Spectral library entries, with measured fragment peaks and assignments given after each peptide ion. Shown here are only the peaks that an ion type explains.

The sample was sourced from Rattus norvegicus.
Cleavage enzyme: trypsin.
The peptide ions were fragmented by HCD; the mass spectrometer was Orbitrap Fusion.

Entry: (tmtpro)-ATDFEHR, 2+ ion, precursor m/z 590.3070
#1 120.081:0.038 = imm. F
#2 157.108:0.069 = y1-H2O
#3 158.092:0.136 = y1-NH3
#4 175.119:0.921 = y1
#5 249.098:0.078 = int. EH-H2O
#6 267.108:0.047 = int. EH
#7 294.167:0.138 = y2-H2O
#8 295.151:0.123 = y2-NH3
#9 305.214:0.045 = whole tag
#10 312.177:1.000 = y2
#11 348.256:0.059 = a1
#12 376.251:0.155 = b1
#13 396.166:0.033 = int. FEH-H2O
#14 414.176:0.060 = int. FEH
#15 424.193:0.021 = y3-NH3
#16 441.220:0.033 = y3
#17 477.299:0.052 = b2
#18 571.261:0.046 = y4-NH3
#19 588.288:0.703 = y4
#20 592.325:0.430 = b3
#21 686.287:0.024 = y5-NH3
#22 703.315:0.032 = y5
#23 711.399:0.048 = a4
#24 739.394:0.121 = b4
#25 804.363:0.028 = y6
#26 840.441:0.062 = a5
#27 868.437:0.177 = b5
Est. probability: 0.99

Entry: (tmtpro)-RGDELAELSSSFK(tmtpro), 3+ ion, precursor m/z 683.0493
#1 120.081:0.207 = imm. F
#2 201.087:0.069 = int. AE
#3 299.698:0.040 = y2²⁺
#4 305.214:0.144 = whole tag
#5 317.185:0.425 = b3²⁺
#6 381.707:0.324 = b4²⁺
#7 429.736:0.042 = b5-NH3²⁺
#8 438.248:0.178 = b5²⁺
#9 451.320:0.878 = y1
#10 461.317:0.062 = b1
#11 473.767:0.278 = b6²⁺
#12 538.289:1.000 = b7²⁺
#13 594.831:0.208 = b8²⁺
#14 598.388:0.407 = y2
#15 616.337:0.064 = b3-NH3
#16 629.341:0.185 = b9-H2O²⁺
#17 633.364:0.227 = b3
#18 638.347:0.122 = b9²⁺
#19 672.857:0.057 = b10-H2O²⁺
#20 685.420:0.287 = y3
#21 716.374:0.046 = b11-H2O²⁺
#22 745.380:0.191 = b4-NH3
#23 762.406:0.129 = b4
#24 772.453:0.261 = y4
#25 847.495:0.039 = a5
#26 858.463:0.106 = b5-NH3
#27 859.485:0.260 = y5
#28 875.490:0.078 = b5
#29 918.533:0.108 = a6
#30 929.500:0.082 = b6-NH3
#31 946.528:0.160 = b6
#32 972.568:0.058 = y6
#33 1047.575:0.182 = a7
#34 1058.545:0.082 = b7-NH3
#35 1075.570:0.427 = b7
#36 1160.661:0.060 = a8
#37 1188.654:0.044 = b8
Est. probability: 0.99